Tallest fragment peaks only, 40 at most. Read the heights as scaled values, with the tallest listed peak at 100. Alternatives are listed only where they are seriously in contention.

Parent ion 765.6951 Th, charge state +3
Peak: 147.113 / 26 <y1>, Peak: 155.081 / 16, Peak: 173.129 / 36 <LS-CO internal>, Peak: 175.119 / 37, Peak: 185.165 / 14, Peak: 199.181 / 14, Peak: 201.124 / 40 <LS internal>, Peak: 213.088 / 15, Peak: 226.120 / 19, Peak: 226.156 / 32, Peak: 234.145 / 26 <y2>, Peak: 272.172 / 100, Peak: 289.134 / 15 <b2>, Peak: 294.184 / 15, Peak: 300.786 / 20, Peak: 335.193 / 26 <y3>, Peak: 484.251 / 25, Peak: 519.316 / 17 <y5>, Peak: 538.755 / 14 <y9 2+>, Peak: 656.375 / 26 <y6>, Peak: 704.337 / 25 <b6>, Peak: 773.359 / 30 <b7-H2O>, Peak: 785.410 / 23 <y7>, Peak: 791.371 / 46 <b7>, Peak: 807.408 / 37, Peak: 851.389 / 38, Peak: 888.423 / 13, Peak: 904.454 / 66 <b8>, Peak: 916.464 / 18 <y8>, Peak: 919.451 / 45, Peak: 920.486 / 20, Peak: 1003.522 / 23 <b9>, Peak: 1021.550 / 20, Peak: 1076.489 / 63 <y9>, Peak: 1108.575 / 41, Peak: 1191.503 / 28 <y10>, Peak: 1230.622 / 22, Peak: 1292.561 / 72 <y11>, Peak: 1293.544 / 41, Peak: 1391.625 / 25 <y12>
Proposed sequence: KC(+57.02)STNLSLVTDC(+57.02)MEHALTSK
Chance of being right: 99%
Mods: carbamidomethylation on C2 and carbamidomethylation on C12 | Elemental formula: C93H159N27O34S3 | Mass error: -3.1 ppm | Intensity explained: 52% | Bonds covered: 14 of 19 | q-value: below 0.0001 | Residues whose order the peaks leave open: K1-C2, S3-L6, A16-L17
Probably mixed in: AADHVEDLPGALSTLSDLHAHK, charge 3, m/z 766.39; its peaks: y7 = 807.408, b8 = 851.389, y9 = 1021.550, y10 = 1108.575

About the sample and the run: Organism(s): Rattus norvegicus. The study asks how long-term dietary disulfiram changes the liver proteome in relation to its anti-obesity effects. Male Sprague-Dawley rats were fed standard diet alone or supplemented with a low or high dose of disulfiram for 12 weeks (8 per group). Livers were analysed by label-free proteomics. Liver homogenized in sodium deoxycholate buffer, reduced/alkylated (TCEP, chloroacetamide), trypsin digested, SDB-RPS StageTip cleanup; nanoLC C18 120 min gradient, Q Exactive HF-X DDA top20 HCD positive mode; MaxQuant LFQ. Digestion was done with trypsin. Fragmentation type: HCD.